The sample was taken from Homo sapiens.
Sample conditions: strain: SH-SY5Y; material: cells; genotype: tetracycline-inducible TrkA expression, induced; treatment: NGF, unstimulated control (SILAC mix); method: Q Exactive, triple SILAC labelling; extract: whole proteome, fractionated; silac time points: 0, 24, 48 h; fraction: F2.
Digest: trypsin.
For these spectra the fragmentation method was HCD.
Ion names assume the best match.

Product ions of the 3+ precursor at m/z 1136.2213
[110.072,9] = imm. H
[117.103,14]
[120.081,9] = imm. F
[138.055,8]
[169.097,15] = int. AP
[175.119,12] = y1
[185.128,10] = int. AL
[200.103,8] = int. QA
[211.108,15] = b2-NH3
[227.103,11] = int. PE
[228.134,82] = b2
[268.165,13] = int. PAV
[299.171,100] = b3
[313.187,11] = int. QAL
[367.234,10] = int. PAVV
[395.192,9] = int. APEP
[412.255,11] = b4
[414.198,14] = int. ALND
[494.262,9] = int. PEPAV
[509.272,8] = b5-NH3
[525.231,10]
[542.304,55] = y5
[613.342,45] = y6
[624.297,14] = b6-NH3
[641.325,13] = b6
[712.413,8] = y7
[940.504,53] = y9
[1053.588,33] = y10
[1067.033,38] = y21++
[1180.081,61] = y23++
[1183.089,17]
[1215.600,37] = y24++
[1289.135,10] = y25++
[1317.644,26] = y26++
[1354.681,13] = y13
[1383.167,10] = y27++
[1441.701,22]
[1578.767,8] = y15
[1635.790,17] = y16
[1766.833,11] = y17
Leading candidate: VQALNDMGFAPEPAVVMGHSGEDLPMVAPGNVR isolated at M+1 (0.90)
Mods: none; Molecular formula: C147H233N41O46S3; Calculated mass: 3404.6316 Da; Protein match: Neuronal cell adhesion molecule (NRCAM, Q92823)